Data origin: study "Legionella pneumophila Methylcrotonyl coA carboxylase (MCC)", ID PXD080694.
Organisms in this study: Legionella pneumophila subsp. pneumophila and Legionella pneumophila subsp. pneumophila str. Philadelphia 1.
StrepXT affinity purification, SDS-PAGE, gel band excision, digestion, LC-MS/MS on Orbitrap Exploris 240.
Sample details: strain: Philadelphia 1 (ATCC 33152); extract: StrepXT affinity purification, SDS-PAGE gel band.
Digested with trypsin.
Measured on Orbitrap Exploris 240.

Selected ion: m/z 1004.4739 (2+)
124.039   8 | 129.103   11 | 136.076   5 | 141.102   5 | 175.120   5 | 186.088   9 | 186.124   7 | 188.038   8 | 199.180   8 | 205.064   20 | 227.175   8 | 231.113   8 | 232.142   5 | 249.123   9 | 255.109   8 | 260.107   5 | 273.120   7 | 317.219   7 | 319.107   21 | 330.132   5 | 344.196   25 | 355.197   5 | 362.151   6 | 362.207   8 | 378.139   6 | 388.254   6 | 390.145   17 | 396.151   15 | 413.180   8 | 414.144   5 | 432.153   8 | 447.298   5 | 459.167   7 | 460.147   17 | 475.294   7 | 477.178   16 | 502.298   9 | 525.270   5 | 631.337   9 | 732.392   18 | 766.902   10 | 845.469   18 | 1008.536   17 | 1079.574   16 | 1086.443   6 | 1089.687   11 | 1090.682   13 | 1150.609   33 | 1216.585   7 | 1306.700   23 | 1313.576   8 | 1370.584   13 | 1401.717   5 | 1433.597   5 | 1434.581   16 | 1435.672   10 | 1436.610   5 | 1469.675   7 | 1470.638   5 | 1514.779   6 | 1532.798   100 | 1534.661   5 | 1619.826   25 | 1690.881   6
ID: FTIIVGGSFGAGNYAM[Oxidation]C[Propionamide]GR (outside chance)
Measured neutral mass: 2006.933 Da
Fragment assignments: b3-H2O at 344.196 | y14 at 1434.581 | y14-CH4SO at 1370.584 | b2 at 249.123 | b3 at 362.207 | y13-CH4SO at 1313.576 | b2-H2O at 231.113 | b4 at 475.294 | y10 at 1086.443 | imm Y at 136.076 | a4 at 447.298 | y1 at 175.120 | y2 at 232.142